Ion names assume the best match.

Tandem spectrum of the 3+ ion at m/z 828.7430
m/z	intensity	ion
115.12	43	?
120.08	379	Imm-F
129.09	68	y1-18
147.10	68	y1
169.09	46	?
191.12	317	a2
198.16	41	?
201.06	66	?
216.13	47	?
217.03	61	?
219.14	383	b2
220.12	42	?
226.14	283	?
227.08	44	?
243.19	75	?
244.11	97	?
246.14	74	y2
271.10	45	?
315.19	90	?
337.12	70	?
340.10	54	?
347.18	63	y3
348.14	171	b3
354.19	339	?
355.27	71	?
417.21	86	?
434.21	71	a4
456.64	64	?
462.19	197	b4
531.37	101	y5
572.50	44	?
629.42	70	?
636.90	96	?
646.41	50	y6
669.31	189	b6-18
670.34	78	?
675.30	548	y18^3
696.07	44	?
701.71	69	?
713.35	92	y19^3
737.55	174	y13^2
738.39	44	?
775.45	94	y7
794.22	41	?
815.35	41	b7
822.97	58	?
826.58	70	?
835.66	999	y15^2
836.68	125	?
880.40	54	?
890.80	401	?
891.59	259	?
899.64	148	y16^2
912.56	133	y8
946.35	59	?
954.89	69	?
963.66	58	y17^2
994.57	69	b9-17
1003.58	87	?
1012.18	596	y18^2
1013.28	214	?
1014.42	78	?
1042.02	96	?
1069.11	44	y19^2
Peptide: FAENPQQPVSELMTHEDLATVK
Reliability: very strong
Chemical formula: C108H170N28O37S
Theoretical neutral mass: 2483.2002 Da
Precursor mass error: +2.8 ppm
Intensity explained: 58%
Cleavages seen: 14 of 21
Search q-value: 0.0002
Protein: Inosine-5'-monophosphate dehydrogenase (guaB, A0ABU5LL52)
Residues: 139-160
Order taken from the database: F1-A2, P8-V9, S10-T14, L18-A19

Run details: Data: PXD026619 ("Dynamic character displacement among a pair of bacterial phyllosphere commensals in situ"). The study's record names Rhizobium sp. Leaf68 and Sphingomonas sp. Leaf257. Proteins were cut into peptides with trypsin. Acquisition details: instrument Orbitrap Fusion, fragmentation HCD. Expect fragment mass errors of up to 0.5 m/z.